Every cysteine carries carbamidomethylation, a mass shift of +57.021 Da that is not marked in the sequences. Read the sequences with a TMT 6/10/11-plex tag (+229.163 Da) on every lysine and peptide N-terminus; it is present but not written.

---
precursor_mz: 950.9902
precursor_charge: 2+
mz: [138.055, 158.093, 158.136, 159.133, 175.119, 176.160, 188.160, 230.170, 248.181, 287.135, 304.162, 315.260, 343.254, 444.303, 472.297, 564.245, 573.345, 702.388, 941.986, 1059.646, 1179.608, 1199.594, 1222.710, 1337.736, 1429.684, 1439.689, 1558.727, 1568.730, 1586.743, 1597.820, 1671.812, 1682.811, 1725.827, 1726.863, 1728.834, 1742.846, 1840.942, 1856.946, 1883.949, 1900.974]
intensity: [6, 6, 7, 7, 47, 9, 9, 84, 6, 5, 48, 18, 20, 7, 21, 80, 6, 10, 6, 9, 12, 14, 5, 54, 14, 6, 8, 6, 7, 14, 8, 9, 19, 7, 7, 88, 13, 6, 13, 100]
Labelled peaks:
y1 175.12
y2 304.16
y4 564.25
y7 1199.59
y9 1429.68
y10 1558.73
b1 343.25
b2 472.30
b3 573.35
b4 702.39
b5 1059.65
b6 1222.71
b7 1337.74
b9 1597.82
b10 1726.86
y1-NH3 158.09
y2-NH3 287.14
a1 315.26
a2 444.30
precursor-H2O^2+ 941.99
precursor 1900.97
cleaved tag 230.17
Candidate peptides:
1. LETEKYDMEER	99%
PTMs: only the fixed ones; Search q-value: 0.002; Measured neutral mass: 1899.966 Da; Order not fixed by the main ion series: M8-E9

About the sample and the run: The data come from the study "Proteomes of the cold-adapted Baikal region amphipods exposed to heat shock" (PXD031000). Sample details: organism: Eulimnogammarus cyaneus; material: whole body; mixed conditions: heat shock (24.6 °C, 24 h), control 6 °C before and after exposition, pooled reference. Protein digestion was performed with trypsin. The spectra were recorded on Q Exactive. Fragments with a clear isotope pattern were recalculated as singly charged ions.